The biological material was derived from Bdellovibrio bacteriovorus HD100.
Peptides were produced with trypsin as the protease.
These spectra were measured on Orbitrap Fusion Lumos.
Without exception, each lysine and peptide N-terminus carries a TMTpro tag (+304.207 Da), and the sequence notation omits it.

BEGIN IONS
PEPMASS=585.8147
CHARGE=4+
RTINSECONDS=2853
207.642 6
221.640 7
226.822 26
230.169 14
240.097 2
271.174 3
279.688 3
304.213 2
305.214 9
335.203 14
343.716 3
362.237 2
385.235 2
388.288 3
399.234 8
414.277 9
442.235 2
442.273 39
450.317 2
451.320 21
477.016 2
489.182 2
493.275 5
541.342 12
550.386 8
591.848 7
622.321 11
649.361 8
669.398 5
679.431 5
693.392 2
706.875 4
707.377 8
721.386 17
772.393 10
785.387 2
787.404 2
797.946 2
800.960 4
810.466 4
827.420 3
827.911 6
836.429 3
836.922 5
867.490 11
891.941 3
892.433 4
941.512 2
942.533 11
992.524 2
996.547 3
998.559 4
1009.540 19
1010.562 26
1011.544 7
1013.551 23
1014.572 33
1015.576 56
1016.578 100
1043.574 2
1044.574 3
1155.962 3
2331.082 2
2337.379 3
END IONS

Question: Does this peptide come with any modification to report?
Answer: The answer is no.

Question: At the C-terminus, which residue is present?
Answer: Residue: arginine (R).

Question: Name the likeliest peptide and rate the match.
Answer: HVQQMDDFNKNTVR
How sure: very high
Other candidates: none

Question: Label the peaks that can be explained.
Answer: 591.848 -> y7 2+ | 649.361 -> y8 2+ | 706.875 -> y9 2+ | 772.393 -> y10 2+ | 836.429 -> y11 2+ | 442.273 -> b1 | 221.640 -> b1 2+ | 541.342 -> b2 | 271.174 -> b2 2+ | 669.398 -> b3 | 335.203 -> b3 2+ | 399.234 -> b4 2+ | 827.420 -> y11-H2O 2+ | 827.911 -> y11-NH3 2+ | 891.941 -> y12-NH3 2+ | 414.277 -> a1 | 305.214 -> intact tag

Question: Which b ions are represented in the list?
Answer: b1, b2, b3 and b4.